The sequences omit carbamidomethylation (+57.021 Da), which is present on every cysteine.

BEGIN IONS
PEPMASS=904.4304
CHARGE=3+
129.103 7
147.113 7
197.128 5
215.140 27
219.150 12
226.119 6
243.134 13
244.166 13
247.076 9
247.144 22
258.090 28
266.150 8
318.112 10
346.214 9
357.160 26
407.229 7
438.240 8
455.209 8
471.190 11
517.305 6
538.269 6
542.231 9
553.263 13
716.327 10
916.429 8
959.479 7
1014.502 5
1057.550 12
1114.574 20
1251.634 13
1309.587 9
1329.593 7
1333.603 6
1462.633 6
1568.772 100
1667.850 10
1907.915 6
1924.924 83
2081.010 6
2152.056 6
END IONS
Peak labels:
147.113 y1 +K
1057.550 y9
1114.574 y10 +G
1251.634 y11 +H
1568.772 y14 +PGY
1667.850 y15 +V
1924.924 y17 +PC
2081.010 y19 +GV
2152.056 y20 +A
243.134 b2 +EI
129.103 y1-H2O
407.229 y7-H2O^2
471.190 b4-H2O
542.231 b5-H2O
215.140 a2
197.128 internal VP
247.076 internal MN(deam)
258.090 internal PC
318.112 internal MN(deam)A
357.160 internal VPC
Suggested sequence: EIMN(deam)AAGVPCVPGYHGPEQSVEQLK
Posterior probability: 0.85
PTMs: deamidation on N4; Precursor mass error: -1.4 ppm; Backbone bonds with an ion: 10 of 24; From protein: Uncharacterized protein (SMACR_01282, A0A8S8ZXI4); Protein's organism: Sordaria macrospora; Precursor neutral mass: 2710.269 Da

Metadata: This one is from Sordaria macrospora. Experimental condition: material: mycelium; medium: Sordaria Westergaard's medium with 50 nM biotin and 40 mg/L arginine; time: 4 days growth; treatment: biotin boost 10 µM, 30 min; extract: biotin affinity purification (Strep-Tactin). Peptides were generated by digestion with trypsin. Mass spectrometer: Q Exactive HF. Processing: isotope clusters collapsed and converted to charge 1; other peaks left as measured.